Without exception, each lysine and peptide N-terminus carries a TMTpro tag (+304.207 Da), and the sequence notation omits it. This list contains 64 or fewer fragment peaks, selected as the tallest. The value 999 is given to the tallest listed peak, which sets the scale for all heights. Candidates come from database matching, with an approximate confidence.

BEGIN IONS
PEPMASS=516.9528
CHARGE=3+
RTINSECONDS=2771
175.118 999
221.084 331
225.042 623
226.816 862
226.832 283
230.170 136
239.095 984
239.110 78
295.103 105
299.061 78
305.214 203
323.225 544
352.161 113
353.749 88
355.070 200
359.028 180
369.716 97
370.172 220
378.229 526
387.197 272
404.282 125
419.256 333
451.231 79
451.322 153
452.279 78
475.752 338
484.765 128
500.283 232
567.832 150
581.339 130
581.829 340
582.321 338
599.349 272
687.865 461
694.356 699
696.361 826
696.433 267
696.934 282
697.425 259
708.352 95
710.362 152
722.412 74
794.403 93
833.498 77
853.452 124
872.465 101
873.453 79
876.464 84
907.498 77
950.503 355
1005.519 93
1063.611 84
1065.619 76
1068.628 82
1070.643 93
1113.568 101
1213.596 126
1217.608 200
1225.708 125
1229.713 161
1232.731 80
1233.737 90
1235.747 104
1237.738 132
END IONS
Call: NYPDRVLPDR (high, 99%)
Calculated mass: 1547.8381 Da
Precursor mass error: -1.0 ppm
Bonds covered: 7 of 9
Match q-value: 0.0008
Neutral mass: 1547.837 Da
Peak assignments: y1 at 175.12 | whole tag at 305.21 | y6-17^2+ at 369.72 | y3-17 at 370.17 | y6^2+ at 378.23 | y3 at 387.20 | b1 at 419.26 | b5^2+ at 475.75 | y4 at 500.28 | y5-18 at 581.34 | b7^2+ at 581.83 | b2 at 582.32 | y5 at 599.35 | b9^2+ at 687.87 | b4 at 794.40 | y7-17 at 853.45 | b5 at 950.50 | y9-17 at 1113.57

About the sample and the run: Proteolysis: trypsin. Source instrument: Orbitrap Fusion Lumos.